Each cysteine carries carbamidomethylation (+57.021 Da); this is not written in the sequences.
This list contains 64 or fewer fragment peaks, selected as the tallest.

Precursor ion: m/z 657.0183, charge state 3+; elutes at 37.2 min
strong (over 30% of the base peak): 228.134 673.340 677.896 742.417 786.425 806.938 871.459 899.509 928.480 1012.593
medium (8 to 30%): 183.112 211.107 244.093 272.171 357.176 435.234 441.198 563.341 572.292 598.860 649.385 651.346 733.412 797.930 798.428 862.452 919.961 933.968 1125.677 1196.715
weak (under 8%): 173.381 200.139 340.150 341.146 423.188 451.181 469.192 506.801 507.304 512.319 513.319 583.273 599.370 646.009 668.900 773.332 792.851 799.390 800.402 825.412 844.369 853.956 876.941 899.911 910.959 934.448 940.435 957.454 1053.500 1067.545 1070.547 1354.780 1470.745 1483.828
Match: LNEEQ[Deamidated]GTALLLITHYPR 99%
Mods: deamidation on Q5
Formula: C88H141N23O28
Precursor error: +0.7 ppm
Share of listed intensity explained: 86%
Backbone bonds with an ion: 15 of 16
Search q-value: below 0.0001
Identified fragments: 200.139: a2, 211.107: b2-17, 228.134: b2, 244.093: int(NE), 272.171: y2, 340.150: b3-17, 357.176: b3, 435.234: y3, 469.192: b4-17, 506.801: y8^2, 507.304: y8^2 M+1, 563.341: y9^2, 572.292: y4, 598.860: y10^2, 649.385: y11^2, 651.346: p-17^3, 673.340: y5, 677.896: y12^2, 733.412: y13-18^2, 742.417: y13^2, 773.332: b7, 786.425: y6, 797.930: y14-18^2, 798.428: y14-17^2, 806.938: y14^2, 844.369: b8, 862.452: y15-18^2, 871.459: y15^2, 899.509: y7, 919.961: y16-17^2, 928.480: y16^2, 957.454: b9, 1012.593: y8, 1053.500: b10-17, 1125.677: y9, 1196.715: y10, 1354.780: y12, 1483.828: y13

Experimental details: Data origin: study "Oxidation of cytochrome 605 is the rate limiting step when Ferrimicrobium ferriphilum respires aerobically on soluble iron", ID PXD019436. Derived from Ferrimicrobium acidiphilum DSM 19497. Digestion: trypsin. The peptide ions were fragmented by HCD; the mass spectrometer was Orbitrap Fusion.